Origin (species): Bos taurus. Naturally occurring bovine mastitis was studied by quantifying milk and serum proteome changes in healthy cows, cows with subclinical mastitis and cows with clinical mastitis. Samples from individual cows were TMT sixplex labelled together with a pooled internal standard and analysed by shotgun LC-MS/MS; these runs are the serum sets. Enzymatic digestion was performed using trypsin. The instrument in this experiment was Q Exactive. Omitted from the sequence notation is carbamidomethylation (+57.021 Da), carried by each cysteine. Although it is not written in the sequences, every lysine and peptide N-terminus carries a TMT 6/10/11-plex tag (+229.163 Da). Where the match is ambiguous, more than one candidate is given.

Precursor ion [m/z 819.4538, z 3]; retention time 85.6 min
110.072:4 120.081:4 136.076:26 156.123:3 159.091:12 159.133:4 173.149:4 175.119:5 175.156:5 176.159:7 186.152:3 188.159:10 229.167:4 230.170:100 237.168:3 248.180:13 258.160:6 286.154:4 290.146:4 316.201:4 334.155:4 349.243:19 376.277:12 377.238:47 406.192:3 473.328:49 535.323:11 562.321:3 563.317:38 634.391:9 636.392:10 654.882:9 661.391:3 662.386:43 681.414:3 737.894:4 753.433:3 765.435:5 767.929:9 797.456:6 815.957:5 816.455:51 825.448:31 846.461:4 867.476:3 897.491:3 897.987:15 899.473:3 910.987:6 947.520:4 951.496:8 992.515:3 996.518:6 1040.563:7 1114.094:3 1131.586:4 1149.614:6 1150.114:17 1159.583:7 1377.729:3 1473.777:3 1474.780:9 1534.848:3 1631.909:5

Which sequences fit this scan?
FWVYPPEKGEEYPK (confident, 99%)

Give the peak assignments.
120.081 F immonium, 136.076 Y immonium, 159.091 W immonium, 230.170 tag ion, 237.168 y2 2+, 258.160 int. WV-CO, 286.154 int. WV, 349.243 a1, 376.277 y1, 377.238 b1, 473.328 y2, 535.323 a2, 563.317 b2, 634.391 a3, 636.392 y3, 654.882 y7 2+, 662.386 b3, 681.414 int. PPEK, 753.433 b8 2+, 765.435 y4, 767.929 y9 2+, 797.456 a4, 816.455 y10 2+, 825.448 b4, 846.461 b10 2+, 867.476 int. PPEKGE, 897.987 y11 2+, 899.473 int. PEKGEE, 910.987 b11 2+, 947.520 y12 2+, 951.496 y6, 992.515 b12 2+, 1040.563 y13 2+, 1534.848 y9, 1631.909 y10

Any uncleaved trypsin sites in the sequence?
1, after K8.

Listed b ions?
b1, b2, b3, b4, b8, b10, b11 and b12.

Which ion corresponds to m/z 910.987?
The signal at m/z 910.987 corresponds to b11 2+, namely the first 11 residues (FWVYPPEKGEE), charge 2+.